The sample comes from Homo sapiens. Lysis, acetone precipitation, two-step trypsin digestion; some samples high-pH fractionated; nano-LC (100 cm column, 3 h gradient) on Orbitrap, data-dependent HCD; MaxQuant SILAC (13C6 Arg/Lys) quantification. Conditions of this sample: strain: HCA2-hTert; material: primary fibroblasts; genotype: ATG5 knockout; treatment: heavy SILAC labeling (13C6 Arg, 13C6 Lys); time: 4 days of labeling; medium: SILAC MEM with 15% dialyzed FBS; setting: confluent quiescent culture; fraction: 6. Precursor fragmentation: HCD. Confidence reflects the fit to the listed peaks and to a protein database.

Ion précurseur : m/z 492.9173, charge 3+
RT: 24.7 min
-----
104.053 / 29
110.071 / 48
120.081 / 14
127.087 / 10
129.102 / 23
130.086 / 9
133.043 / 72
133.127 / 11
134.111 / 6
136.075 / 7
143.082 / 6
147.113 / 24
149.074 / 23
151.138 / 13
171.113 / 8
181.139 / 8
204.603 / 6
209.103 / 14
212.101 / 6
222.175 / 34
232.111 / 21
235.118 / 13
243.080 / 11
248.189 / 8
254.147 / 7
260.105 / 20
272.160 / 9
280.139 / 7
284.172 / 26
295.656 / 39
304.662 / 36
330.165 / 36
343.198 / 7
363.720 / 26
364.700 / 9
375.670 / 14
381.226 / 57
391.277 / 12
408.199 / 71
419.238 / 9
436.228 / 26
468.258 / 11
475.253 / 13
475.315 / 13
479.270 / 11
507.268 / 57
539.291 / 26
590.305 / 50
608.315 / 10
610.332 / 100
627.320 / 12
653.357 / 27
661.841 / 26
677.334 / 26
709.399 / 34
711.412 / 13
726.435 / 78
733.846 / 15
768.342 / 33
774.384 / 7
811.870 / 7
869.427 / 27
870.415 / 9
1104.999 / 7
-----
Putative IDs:
#1 HAAQVTC[Carbamidomethyl]VAASPHK - 0.99
Mods: carbamidomethylation on C7 | Chemical formula: C62H101N21O19S | Monoisotopic mass: 1475.7303 Da | Precursor mass error: -0.2 ppm | Intensity explained: 60% | Protein: Methylosome protein WDR77 (WDR77, Q9BQA1) | Organism: Homo sapiens | Measured neutral mass: 1475.730 Da
Marked peaks:
-----
104.053 / 29 ?
110.071 / 48 Imm-H
120.081 / 14 ?
127.087 / 10 ?
129.102 / 23 y1-H2O
130.086 / 9 y1-NH3
133.043 / 72 Imm-C(cam)
133.127 / 11 ?
134.111 / 6 ?
136.075 / 7 ?
143.082 / 6 AA internal
147.113 / 24 y1
149.074 / 23 ?
151.138 / 13 ?
171.113 / 8 VA internal
181.139 / 8 ?
204.603 / 6 b4++
209.103 / 14 b2
212.101 / 6 ?
222.175 / 34 ?
232.111 / 21 C[Carbamidomethyl]V-CO internal
235.118 / 13 PH internal
243.080 / 11 ?
248.189 / 8 ?
254.147 / 7 ?
260.105 / 20 C[Carbamidomethyl]V internal
272.160 / 9 ?
280.139 / 7 b3
284.172 / 26 y2
295.656 / 39 b6-H2O++
304.662 / 36 b6++
330.165 / 36 ?
343.198 / 7 ?
363.720 / 26 ?
364.700 / 9 ?
375.670 / 14 b7-H2O++
381.226 / 57 y3
391.277 / 12 ?
408.199 / 71 b4
419.238 / 9 ?
436.228 / 26 ?
468.258 / 11 y4
475.253 / 13 ?
475.315 / 13 ?
479.270 / 11 a5
507.268 / 57 b5
539.291 / 26 y5
590.305 / 50 b6-H2O
608.315 / 10 b6
610.332 / 100 y6
627.320 / 12 ?
653.357 / 27 ?
661.841 / 26 ?
677.334 / 26 ?
709.399 / 34 y7
711.412 / 13 ?
726.435 / 78 ?
733.846 / 15 ?
768.342 / 33 b7
774.384 / 7 ?
811.870 / 7 ?
869.427 / 27 y8
870.415 / 9 ?
1104.999 / 7 ?
-----